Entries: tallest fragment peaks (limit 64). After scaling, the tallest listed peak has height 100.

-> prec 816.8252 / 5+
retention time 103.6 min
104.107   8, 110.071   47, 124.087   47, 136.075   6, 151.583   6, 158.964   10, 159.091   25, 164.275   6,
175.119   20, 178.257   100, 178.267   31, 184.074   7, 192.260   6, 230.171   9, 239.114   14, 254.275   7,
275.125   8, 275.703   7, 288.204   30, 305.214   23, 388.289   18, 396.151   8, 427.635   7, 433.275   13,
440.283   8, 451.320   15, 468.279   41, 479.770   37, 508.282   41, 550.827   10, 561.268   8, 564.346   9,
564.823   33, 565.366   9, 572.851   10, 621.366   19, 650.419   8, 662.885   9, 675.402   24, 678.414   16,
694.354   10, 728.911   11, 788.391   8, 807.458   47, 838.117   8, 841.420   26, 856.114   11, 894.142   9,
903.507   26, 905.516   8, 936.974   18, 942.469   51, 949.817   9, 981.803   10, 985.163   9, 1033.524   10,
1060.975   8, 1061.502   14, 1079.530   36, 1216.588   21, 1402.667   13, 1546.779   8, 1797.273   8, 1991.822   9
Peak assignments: -
Likeliest peptide: not identified

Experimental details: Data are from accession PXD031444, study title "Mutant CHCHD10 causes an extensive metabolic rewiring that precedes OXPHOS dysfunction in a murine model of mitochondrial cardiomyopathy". Sample origin: Mus musculus. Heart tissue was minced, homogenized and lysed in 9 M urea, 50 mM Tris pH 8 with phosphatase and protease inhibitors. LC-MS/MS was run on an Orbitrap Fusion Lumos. Proteolytic enzyme: trypsin. How were the spectra acquired? On Orbitrap Fusion Lumos, using HCD.